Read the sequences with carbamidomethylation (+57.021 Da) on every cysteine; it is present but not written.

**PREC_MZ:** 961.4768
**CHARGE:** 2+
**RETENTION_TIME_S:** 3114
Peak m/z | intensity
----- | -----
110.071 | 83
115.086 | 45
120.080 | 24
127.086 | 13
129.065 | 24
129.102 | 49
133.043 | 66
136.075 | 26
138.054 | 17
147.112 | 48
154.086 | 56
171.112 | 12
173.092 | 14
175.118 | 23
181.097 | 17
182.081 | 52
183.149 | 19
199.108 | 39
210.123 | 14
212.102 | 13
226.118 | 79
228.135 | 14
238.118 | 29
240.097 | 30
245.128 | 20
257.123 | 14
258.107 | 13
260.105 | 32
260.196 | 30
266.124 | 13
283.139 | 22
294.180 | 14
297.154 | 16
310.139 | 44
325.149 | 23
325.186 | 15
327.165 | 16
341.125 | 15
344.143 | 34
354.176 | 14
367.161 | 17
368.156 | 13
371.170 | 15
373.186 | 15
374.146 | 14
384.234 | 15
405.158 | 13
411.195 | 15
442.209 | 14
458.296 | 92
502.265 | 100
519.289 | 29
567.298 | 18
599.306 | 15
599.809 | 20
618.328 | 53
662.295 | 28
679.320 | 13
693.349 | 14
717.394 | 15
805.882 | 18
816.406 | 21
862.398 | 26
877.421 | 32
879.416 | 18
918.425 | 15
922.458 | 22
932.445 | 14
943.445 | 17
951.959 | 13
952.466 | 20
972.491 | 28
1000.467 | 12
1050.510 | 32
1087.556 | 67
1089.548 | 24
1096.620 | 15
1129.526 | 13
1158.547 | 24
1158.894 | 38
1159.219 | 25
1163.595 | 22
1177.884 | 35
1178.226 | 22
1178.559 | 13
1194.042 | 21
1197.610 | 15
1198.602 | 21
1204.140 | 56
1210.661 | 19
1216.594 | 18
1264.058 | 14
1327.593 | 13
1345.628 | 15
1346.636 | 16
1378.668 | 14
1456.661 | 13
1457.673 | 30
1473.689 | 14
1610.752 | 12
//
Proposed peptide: IDDLSSQLQTQAAEQFK 80%
Peak assignments:
  120.080 immonium F
  129.102 y1-18
  147.112 y1
  294.180 y2
  344.143 b3
  693.349 y6
  922.458 y8
  952.466 precursor-18^2
  1050.510 y9
  1163.595 y10
  1610.752 b15-18

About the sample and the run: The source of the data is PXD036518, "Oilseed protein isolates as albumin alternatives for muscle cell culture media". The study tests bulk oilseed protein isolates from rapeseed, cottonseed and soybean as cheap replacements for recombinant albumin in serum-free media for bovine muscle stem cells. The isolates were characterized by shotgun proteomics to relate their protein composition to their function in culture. Conditions of this sample: organism: Brassica napus; material: rapeseed protein isolate; extract: alkaline extraction, acid precipitation, soluble at pH 7.2, ultrafiltration 3 kDa. Enzymatic digestion was performed using trypsin. Acquisition: HCD on Orbitrap Exploris 480.